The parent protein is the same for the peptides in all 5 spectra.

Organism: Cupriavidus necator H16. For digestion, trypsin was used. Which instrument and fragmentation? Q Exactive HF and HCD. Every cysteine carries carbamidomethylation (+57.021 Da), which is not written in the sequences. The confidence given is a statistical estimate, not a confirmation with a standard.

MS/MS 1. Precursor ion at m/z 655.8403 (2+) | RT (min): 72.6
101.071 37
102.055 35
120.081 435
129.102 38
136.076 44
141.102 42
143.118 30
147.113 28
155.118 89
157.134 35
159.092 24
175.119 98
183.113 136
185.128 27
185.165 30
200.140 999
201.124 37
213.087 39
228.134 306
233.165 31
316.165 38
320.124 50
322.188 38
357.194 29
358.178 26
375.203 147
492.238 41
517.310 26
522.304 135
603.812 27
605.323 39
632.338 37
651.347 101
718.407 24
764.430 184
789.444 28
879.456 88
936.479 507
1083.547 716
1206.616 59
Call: NLFGDLESLFR (prob. 0.99)
Matched peaks:
y1+: 175.119
y2+: 322.188
y4+: 522.304
y5+: 651.347
y6+: 764.430
y7+: 879.456
y8+: 936.479
y9+: 1083.547
b2+: 228.134
b3+: 375.203
b3-H2O+: 357.194
b3-NH3+: 358.178
a2+: 200.140
internal SL-H2O: 183.113
internal SL: 201.124
internal FGD: 320.124
immonium E: 102.055
immonium F: 120.081

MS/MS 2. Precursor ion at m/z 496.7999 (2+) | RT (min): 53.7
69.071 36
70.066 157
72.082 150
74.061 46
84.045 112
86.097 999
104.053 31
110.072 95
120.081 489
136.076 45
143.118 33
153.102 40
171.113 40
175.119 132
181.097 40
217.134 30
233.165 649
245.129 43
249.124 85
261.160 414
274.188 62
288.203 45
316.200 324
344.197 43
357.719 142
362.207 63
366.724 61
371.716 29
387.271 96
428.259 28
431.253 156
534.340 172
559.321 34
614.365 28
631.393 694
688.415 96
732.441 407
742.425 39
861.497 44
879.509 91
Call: IFTPFVLR (prob. 0.99)
Matched peaks:
y1+: 175.119
y2+: 288.203
y3+: 387.271
y4+: 534.340
y5+: 631.393
y5++: 316.200
y6+: 732.441
y6++: 366.724
y7+: 879.509
b2+: 261.160
b3+: 362.207
y5-NH3+: 614.365
y6-H2O++: 357.719
y7-H2O+: 861.497
y7-H2O++: 431.253
b3-H2O+: 344.197
a2+: 233.165
internal PF-CO: 217.134
internal PF: 245.129
internal FT: 249.124
immonium P: 70.066
immonium V: 72.082
immonium T: 74.061
immonium L/I: 86.097
immonium F: 120.081

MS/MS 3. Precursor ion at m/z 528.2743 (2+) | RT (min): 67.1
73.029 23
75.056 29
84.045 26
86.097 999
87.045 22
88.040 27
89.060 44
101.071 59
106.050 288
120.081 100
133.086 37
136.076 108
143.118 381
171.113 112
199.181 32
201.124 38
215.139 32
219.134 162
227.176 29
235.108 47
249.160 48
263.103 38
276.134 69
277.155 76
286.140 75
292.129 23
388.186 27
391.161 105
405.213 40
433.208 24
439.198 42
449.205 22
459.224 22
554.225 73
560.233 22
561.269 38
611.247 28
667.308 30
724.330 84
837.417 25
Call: GIDFQYLLS (prob. 0.99)
Matched peaks:
y1+: 106.050
y2+: 219.134
b2+: 171.113
b3+: 286.140
b4+: 433.208
b5+: 561.269
b6+: 724.330
b7+: 837.417
y1-H2O+: 88.040
y2-H2O+: 201.124
a2+: 143.118
a4+: 405.213
internal LL-CO: 199.181
internal LL: 227.176
internal DF-CO: 235.108
internal YL-CO: 249.160
internal DF: 263.103
internal FQ: 276.134
internal YL: 277.155
internal QY: 292.129
internal DFQ: 391.161
internal FQY: 439.198
internal DFQY: 554.225
immonium Q-NH3: 84.045
immonium L/I: 86.097
immonium Q: 101.071
immonium F: 120.081
immonium Y: 136.076

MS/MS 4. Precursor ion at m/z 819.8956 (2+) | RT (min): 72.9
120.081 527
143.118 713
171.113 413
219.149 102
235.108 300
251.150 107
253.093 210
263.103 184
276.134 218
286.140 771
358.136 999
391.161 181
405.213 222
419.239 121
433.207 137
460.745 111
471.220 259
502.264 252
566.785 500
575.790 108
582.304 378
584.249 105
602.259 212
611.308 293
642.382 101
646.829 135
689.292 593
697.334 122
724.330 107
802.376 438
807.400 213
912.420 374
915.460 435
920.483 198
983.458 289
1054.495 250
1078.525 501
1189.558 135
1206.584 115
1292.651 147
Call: GIDFQYLLSMIHDS (prob. 0.99)
Matched peaks:
y3+: 358.136
y4+: 471.220
y5+: 602.259
y6+: 689.292
y7+: 802.376
y8+: 915.460
y9+: 1078.525
y10+: 1206.584
b2+: 171.113
b3+: 286.140
b4+: 433.207
b6+: 724.330
y5-H2O+: 584.249
y10-NH3+: 1189.558
a2+: 143.118
a4+: 405.213
internal DF-CO: 235.108
internal IH: 251.150
internal HD: 253.093
internal DF: 263.103
internal FQ: 276.134
internal DFQ: 391.161
immonium F: 120.081

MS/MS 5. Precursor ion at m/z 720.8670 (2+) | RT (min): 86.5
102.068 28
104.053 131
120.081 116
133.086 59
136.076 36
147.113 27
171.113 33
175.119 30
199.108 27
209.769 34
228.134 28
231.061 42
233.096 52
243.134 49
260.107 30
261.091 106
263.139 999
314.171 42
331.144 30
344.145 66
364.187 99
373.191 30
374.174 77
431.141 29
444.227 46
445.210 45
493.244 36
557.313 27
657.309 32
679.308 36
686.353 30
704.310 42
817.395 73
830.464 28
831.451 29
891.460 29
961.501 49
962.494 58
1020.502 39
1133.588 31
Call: MELAMQLIFTPF (prob. 0.99)
Matched peaks:
y2+: 263.139
y3+: 364.187
b2+: 261.091
b3+: 374.174
b4+: 445.210
b6+: 704.310
b7+: 817.395
y4-H2O+: 493.244
a2+: 233.096
internal TP-CO: 171.113
internal TP: 199.108
internal EL: 243.134
internal MQ: 260.107
internal ELA: 314.171
internal AMQ: 331.144
internal MQL: 373.191
internal LAMQ: 444.227
immonium M: 104.053
immonium F: 120.081

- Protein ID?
  Phosphoribulokinase, plasmid (cfxP, P19924).

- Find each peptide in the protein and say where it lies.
  NLFGDLESLFR (75-85), GIDFQYLLS (240-248), GIDFQYLLSMIHDS (240-253), MELAMQLIFTPF (268-279), IFTPFVLR (275-282).

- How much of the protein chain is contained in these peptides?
  Of the 292 residues in the protein, the peptides cover 40, or 14%.